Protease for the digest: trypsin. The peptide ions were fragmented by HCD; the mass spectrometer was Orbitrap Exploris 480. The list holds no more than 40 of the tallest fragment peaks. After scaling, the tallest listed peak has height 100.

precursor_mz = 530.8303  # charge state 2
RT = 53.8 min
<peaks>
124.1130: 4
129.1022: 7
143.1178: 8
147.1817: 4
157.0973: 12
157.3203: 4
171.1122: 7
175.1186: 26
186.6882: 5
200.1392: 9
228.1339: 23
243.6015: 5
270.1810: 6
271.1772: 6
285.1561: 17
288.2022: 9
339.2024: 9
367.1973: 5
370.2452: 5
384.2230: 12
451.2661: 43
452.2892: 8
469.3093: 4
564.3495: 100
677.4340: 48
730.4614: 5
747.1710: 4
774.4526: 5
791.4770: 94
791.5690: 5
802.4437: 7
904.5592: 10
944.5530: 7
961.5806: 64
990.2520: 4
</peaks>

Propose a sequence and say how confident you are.
1. VGLNIIYIR: firm

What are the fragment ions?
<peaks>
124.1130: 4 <unassigned>
129.1022: 7 <a2>
143.1178: 8 <int(GL-CO)>
147.1817: 4 <unassigned>
157.0973: 12 <b2>
157.3203: 4 <unassigned>
171.1122: 7 <int(GL)>
175.1186: 26 <y1>
186.6882: 5 <unassigned>
200.1392: 9 <int(LN-CO)>
228.1339: 23 <int(LN)>
243.6015: 5 <unassigned>
270.1810: 6 <b3>
271.1772: 6 <y2-NH3>
285.1561: 17 <int(GLN)>
288.2022: 9 <y2>
339.2024: 9 <unassigned>
367.1973: 5 <b4-NH3>
370.2452: 5 <unassigned>
384.2230: 12 <b4>
451.2661: 43 <y3>
452.2892: 8 <unassigned>
469.3093: 4 <unassigned>
564.3495: 100 <y4>
677.4340: 48 <y5>
730.4614: 5 <unassigned>
747.1710: 4 <unassigned>
774.4526: 5 <y6-NH3>
791.4770: 94 <y6>
791.5690: 5 <unassigned>
802.4437: 7 <unassigned>
904.5592: 10 <y7>
944.5530: 7 <y8-NH3>
961.5806: 64 <y8>
990.2520: 4 <unassigned>
</peaks>

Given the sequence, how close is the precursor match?
Theoretical m/z = 530.8293, thus error = +1.9 ppm.